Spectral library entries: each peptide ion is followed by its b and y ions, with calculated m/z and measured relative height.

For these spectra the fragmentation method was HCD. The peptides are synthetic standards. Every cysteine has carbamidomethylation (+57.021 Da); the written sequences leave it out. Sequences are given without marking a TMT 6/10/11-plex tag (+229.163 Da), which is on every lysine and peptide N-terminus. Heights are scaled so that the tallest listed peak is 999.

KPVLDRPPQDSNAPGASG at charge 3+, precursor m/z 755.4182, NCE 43
mz 163.071, I 739, ion y2
mz 234.108, I 100, ion y3
mz 291.130, I 50, ion y4
mz 294.218, I 350, ion b1(2+)
mz 342.744, I 30, ion b2(2+)
mz 388.183, I 519, ion y5
mz 392.278, I 150, ion b3(2+)
mz 448.820, I 90, ion b4(2+)
mz 459.220, I 20, ion y6
mz 506.334, I 330, ion b5(2+)
mz 584.384, I 150, ion b6(2+)
mz 587.428, I 999, ion b1
mz 632.911, I 20, ion b7(2+)
mz 681.437, I 40, ion b8(2+)
mz 684.481, I 20, ion b2
mz 745.466, I 40, ion b9(2+)
mz 783.549, I 50, ion b3
mz 802.980, I 549, ion b10(2+)
mz 839.413, I 40, ion y17(2+)
mz 846.496, I 130, ion b11(2+)
mz 896.633, I 40, ion b4
mz 903.517, I 500, ion b12(2+)
mz 939.036, I 120, ion b13(2+)
mz 987.562, I 20, ion b14(2+)
mz 1011.660, I 190, ion b5
mz 1016.073, I 60, ion b15(2+)
mz 1167.761, I 30, ion b6

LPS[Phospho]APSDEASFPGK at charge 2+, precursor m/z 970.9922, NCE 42
mz 343.254, I 659, ion b1
mz 376.276, I 230, ion y1
mz 433.297, I 70, ion y2
mz 440.307, I 40, ion b2
mz 530.350, I 999, ion y3
mz 677.418, I 160, ion y4
mz 764.450, I 110, ion y5
mz 835.488, I 60, ion y6
mz 964.530, I 50, ion y7
mz 1079.557, I 20, ion y8
mz 1166.589, I 20, ion y9

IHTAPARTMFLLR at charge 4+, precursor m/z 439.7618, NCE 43
mz 175.119, I 584, ion y1
mz 240.660, I 438, ion b2(2+)
mz 288.203, I 79, ion y2
mz 291.184, I 101, ion b3(2+)
mz 326.703, I 22, ion b4(2+)
mz 343.254, I 999, ion b1
mz 401.287, I 101, ion y3
mz 426.245, I 22, ion y11(3+)
mz 468.776, I 22, ion y7(2+)
mz 480.313, I 337, ion b2
mz 504.295, I 67, ion y8(2+)
mz 548.355, I 123, ion y4
mz 552.821, I 236, ion y9(2+)
mz 581.361, I 22, ion b3
mz 588.340, I 56, ion y10(2+)
mz 638.863, I 22, ion y11(2+)
mz 652.398, I 22, ion b4
mz 678.376, I 11, ion b10(2+)
mz 679.396, I 67, ion y5
mz 780.444, I 112, ion y6
mz 791.460, I 11, ion b12(2+)

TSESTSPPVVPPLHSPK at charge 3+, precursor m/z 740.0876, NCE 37
mz 331.218, I 50, ion b1
mz 349.213, I 150, ion y4(2+)
mz 376.276, I 220, ion y1
mz 405.755, I 20, ion y5(2+)
mz 418.250, I 50, ion b2
mz 454.282, I 160, ion y6(2+)
mz 473.328, I 989, ion y2
mz 502.808, I 999, ion y7(2+)
mz 547.292, I 150, ion b3
mz 552.342, I 10, ion y8(2+)
mz 560.361, I 529, ion y3
mz 634.325, I 140, ion b4
mz 697.419, I 240, ion y4
mz 698.929, I 10, ion y11(2+)
mz 735.372, I 270, ion b5
mz 810.503, I 80, ion y5
mz 822.404, I 859, ion b6
mz 907.556, I 200, ion y6
mz 919.457, I 40, ion b7
mz 1004.609, I 330, ion y7
mz 1016.510, I 40, ion b8
mz 1103.677, I 20, ion y8
mz 1115.578, I 250, ion b9
mz 1214.647, I 140, ion b10

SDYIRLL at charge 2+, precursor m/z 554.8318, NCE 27
mz 132.102, I 60, ion y1
mz 245.186, I 90, ion y2
mz 317.202, I 50, ion b1
mz 401.287, I 40, ion y3
mz 432.229, I 909, ion b2
mz 432.742, I 999, ion b5(2+)
mz 489.285, I 340, ion b6(2+)
mz 595.292, I 250, ion b3
mz 677.434, I 719, ion y5
mz 708.377, I 120, ion b4
mz 792.461, I 80, ion y6

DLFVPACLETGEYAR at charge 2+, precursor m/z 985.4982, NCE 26
mz 175.119, I 70, ion y1
mz 345.197, I 170, ion b1
mz 409.219, I 80, ion y3
mz 458.281, I 190, ion b2
mz 595.283, I 20, ion y5
mz 605.350, I 430, ion b3
mz 633.793, I 30, ion y11(2+)
mz 683.327, I 10, ion y12(2+)
mz 696.331, I 90, ion y6
mz 704.418, I 969, ion b4
mz 801.471, I 10, ion b5
mz 825.374, I 20, ion y7
mz 872.508, I 20, ion b6
mz 938.458, I 30, ion y8
mz 1032.539, I 20, ion b7
mz 1098.488, I 30, ion y9
mz 1145.623, I 20, ion b8
mz 1169.526, I 20, ion y10
mz 1266.578, I 999, ion y11
mz 1274.665, I 70, ion b9
mz 1365.647, I 190, ion y12
mz 1375.713, I 10, ion b10
mz 1512.715, I 120, ion y13
mz 1561.777, I 40, ion b12
mz 1625.799, I 90, ion y14

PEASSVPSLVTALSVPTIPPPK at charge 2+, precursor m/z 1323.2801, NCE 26
mz 376.276, I 10, ion y1
mz 473.328, I 20, ion y2
mz 570.381, I 40, ion y3
mz 667.434, I 999, ion y4
mz 701.367, I 10, ion b5
mz 780.518, I 10, ion y5
mz 800.435, I 130, ion b6
mz 978.619, I 240, ion y7
mz 1077.687, I 10, ion y8
mz 1097.604, I 10, ion b9
mz 1164.719, I 20, ion y9
mz 1196.672, I 30, ion b10
mz 1368.757, I 10, ion b12
mz 1481.841, I 20, ion b13
mz 1568.873, I 10, ion b14
mz 1667.942, I 50, ion b15
mz 1979.126, I 40, ion b18

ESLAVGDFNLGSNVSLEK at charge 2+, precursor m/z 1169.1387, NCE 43
mz 359.213, I 539, ion b1
mz 376.276, I 480, ion y1
mz 446.245, I 799, ion b2
mz 505.318, I 260, ion y2
mz 559.329, I 809, ion b3
mz 618.402, I 130, ion y3
mz 630.366, I 999, ion b4
mz 705.434, I 240, ion y4
mz 729.434, I 280, ion b5
mz 786.456, I 100, ion b6
mz 804.503, I 50, ion y5
mz 901.483, I 420, ion b7
mz 918.546, I 30, ion y6
mz 1005.578, I 30, ion y7
mz 1048.551, I 60, ion b8
mz 1062.599, I 80, ion y8
mz 1162.594, I 130, ion b9
mz 1175.683, I 20, ion y9
mz 1275.678, I 30, ion b10

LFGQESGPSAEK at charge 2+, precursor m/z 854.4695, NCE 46
mz 343.254, I 999, ion b1
mz 376.276, I 430, ion y1
mz 490.323, I 310, ion b2
mz 505.318, I 150, ion y2
mz 547.344, I 230, ion b3
mz 576.355, I 100, ion y3
mz 663.387, I 40, ion y4
mz 675.403, I 190, ion b4
mz 760.440, I 90, ion y5
mz 804.445, I 110, ion b5
mz 817.462, I 60, ion y6
mz 891.477, I 50, ion b6
mz 904.494, I 40, ion y7
mz 948.499, I 40, ion b7
mz 1033.536, I 10, ion y8
mz 1132.584, I 10, ion b9

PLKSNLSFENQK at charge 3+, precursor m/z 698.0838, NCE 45
mz 327.223, I 40, ion b1
mz 376.276, I 999, ion y1
mz 399.286, I 160, ion b3(2+)
mz 440.307, I 340, ion b2
mz 442.802, I 130, ion b4(2+)
mz 499.824, I 529, ion b5(2+)
mz 504.334, I 240, ion y2
mz 556.366, I 150, ion b6(2+)
mz 599.882, I 180, ion b7(2+)
mz 618.377, I 280, ion y3
mz 737.937, I 30, ion b9(2+)
mz 747.420, I 170, ion y4
mz 794.959, I 20, ion b10(2+)
mz 797.565, I 110, ion b3
mz 884.597, I 50, ion b4
mz 894.488, I 150, ion y5
mz 981.520, I 150, ion y6
mz 998.640, I 160, ion b5
mz 1094.604, I 40, ion y7
mz 1111.724, I 30, ion b6
mz 1198.756, I 30, ion b7
mz 1208.647, I 40, ion y8
mz 1295.679, I 50, ion y9

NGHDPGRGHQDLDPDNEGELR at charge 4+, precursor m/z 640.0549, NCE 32
mz 175.119, I 60, ion y1
mz 269.650, I 80, ion b3(2+)
mz 288.203, I 130, ion y2
mz 327.164, I 290, ion b4(2+)
mz 344.213, I 30, ion b1
mz 401.235, I 30, ion b2
mz 429.216, I 90, ion b10(3+)
mz 465.220, I 559, ion y8(2+)
mz 467.559, I 579, ion b11(3+)
mz 474.267, I 200, ion y4
mz 505.253, I 120, ion b12(3+)
mz 522.733, I 50, ion y9(2+)
mz 543.596, I 949, ion b13(3+)
mz 579.292, I 130, ion b9(2+)
mz 603.310, I 100, ion y5
mz 614.289, I 70, ion b15(3+)
mz 643.321, I 30, ion b10(2+)
mz 652.303, I 80, ion b16(3+)
mz 653.320, I 999, ion b4
mz 695.318, I 40, ion b17(3+)
mz 700.834, I 210, ion b11(2+)
mz 717.353, I 280, ion y6
mz 757.377, I 100, ion b12(2+)
mz 814.890, I 609, ion b13(2+)
mz 832.380, I 190, ion y7
mz 929.432, I 599, ion y8
mz 952.946, I 90, ion y17(2+)
mz 1044.459, I 110, ion y9
mz 1157.543, I 40, ion y10
mz 1272.570, I 30, ion y11

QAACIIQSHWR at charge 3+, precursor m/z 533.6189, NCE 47
mz 175.119, I 320, ion y1
mz 249.632, I 30, ion y3(2+)
mz 293.148, I 10, ion y4(2+)
mz 358.229, I 599, ion b1
mz 361.198, I 230, ion y2
mz 429.266, I 929, ion b2
mz 498.257, I 120, ion y3
mz 500.303, I 999, ion b3
mz 585.289, I 190, ion y4
mz 660.334, I 709, ion b4
mz 713.348, I 190, ion y5
mz 773.418, I 80, ion b5
mz 826.432, I 120, ion y6
mz 939.516, I 10, ion y7

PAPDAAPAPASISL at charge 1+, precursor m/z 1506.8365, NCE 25
mz 398.260, I 210, ion b2
mz 587.340, I 100, ion y6
mz 610.340, I 649, ion b4
mz 681.377, I 220, ion b5
mz 752.414, I 999, ion b6
mz 755.430, I 250, ion y8
mz 826.467, I 60, ion y9
mz 849.467, I 40, ion b7
mz 897.504, I 20, ion y10
mz 920.504, I 599, ion b8
mz 1017.557, I 20, ion b9
mz 1088.594, I 120, ion b10
mz 1109.584, I 220, ion y12
mz 1175.626, I 90, ion b11
mz 1288.710, I 290, ion b12
mz 1375.742, I 110, ion b13